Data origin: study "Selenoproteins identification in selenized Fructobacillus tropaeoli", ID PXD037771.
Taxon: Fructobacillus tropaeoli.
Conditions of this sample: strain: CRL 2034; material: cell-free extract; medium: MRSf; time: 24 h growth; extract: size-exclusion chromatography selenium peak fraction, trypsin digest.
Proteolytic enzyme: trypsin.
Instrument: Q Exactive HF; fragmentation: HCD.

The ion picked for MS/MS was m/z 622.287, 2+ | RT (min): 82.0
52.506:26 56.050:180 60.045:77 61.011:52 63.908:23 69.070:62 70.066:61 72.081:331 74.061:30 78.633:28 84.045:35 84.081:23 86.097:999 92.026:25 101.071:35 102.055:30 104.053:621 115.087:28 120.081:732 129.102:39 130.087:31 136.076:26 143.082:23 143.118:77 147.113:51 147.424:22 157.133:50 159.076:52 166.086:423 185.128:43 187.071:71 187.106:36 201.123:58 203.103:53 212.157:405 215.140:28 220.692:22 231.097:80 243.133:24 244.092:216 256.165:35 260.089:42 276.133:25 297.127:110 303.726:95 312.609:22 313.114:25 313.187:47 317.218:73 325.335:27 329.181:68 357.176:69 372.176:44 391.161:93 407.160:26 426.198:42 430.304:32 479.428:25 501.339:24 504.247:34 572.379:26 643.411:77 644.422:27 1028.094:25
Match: DAGIFGADSIMF
Reliability: 0.99
Elemental formula: C56H82N12O18S
Cleavages seen: 6 of 11
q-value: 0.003
Fragment assignments: 60.045 S immonium; 86.097 L/I immonium; 104.053 M immonium; 120.081 F immonium; 159.076 a2; 166.086 y1; 187.071 b2; 201.123 internal-SI; 244.092 b3; 276.133 internal-FGA; 297.127 y2; 329.181 a4; 357.176 b4; 391.161 internal-FGAD; 504.247 b5